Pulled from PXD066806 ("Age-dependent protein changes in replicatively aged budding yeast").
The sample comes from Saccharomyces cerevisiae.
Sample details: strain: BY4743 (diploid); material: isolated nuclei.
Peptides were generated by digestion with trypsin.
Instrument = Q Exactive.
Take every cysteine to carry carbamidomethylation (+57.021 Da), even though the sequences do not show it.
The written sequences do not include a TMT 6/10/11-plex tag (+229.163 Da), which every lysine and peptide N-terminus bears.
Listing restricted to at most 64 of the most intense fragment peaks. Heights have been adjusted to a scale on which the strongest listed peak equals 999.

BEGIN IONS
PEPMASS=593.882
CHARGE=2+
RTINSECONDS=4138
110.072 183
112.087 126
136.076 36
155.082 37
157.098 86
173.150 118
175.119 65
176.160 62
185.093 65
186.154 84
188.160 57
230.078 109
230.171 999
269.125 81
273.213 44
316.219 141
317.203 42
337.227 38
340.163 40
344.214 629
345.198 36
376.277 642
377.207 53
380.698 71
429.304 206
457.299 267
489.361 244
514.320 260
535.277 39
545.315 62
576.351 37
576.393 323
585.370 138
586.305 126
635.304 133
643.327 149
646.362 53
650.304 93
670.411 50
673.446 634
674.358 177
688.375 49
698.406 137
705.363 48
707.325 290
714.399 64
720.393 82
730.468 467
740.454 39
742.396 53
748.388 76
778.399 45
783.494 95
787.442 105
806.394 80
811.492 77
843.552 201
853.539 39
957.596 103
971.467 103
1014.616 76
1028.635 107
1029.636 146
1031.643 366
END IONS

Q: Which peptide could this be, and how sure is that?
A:
- NLGPSIK [confident, 99%]

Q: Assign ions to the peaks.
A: 376.28: y1, 489.36: y2, 576.39: y3, 673.45: y4, 337.23: y4^2, 730.47: y5, 843.55: y6, 344.21: b1, 457.30: b2, 514.32: b3, 698.41: b5, 811.49: b6, 316.22: a1, 429.30: a2, 670.41: a5, 783.49: a6, 585.37: parent-NH3^2, 155.08: internal GP, 157.10: internal PS-CO, 185.09: internal PS, 230.17: whole tag

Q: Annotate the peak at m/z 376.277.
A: At m/z 376.277 the ion is y1, which denotes the last residue (K), charge 1+.

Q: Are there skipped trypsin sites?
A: None present.